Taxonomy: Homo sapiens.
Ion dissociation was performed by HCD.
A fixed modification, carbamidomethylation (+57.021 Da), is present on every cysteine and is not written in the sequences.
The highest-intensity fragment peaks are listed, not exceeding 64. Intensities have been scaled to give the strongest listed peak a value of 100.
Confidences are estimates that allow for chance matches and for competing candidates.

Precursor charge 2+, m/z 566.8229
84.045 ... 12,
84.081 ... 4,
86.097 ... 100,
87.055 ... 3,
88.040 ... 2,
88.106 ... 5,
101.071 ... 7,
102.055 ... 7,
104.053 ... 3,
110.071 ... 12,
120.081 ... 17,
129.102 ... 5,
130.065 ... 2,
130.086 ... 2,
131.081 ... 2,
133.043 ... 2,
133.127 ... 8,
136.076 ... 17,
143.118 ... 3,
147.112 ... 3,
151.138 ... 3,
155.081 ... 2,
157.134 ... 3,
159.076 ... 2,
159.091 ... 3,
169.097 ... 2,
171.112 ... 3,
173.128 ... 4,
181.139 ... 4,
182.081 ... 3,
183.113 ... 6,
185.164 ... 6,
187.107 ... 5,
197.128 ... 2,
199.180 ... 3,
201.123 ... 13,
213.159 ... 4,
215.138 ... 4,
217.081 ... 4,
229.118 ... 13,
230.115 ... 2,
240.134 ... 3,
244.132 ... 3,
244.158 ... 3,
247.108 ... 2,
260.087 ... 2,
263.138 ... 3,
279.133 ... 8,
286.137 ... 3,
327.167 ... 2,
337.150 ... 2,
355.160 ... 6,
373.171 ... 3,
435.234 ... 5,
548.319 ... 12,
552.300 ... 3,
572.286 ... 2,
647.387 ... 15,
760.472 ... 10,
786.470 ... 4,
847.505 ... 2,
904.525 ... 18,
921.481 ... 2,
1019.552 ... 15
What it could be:
  IDGSLVIRPY (almost certain)
Calculated mass: 1131.6288 Da; Mass error: +2.2 ppm; Intensity explained: 59%; Backbone bonds with an ion: 9 of 9; Order not fixed by the main ion series: none
Ion assignments: 86.097 -> imm L/I, 88.040 -> imm D, 136.076 -> imm Y, 182.081 -> y1, 185.164 -> internal LV-CO, 201.123 -> a2, 213.159 -> internal LV, 229.118 -> b2, 260.087 -> internal DGS, 279.133 -> y2, 286.137 -> b3, 355.160 -> b4-H2O, 373.171 -> b4, 435.234 -> y3, 548.319 -> y4, 647.387 -> y5, 760.472 -> y6, 847.505 -> y7, 904.525 -> y8, 1019.552 -> y9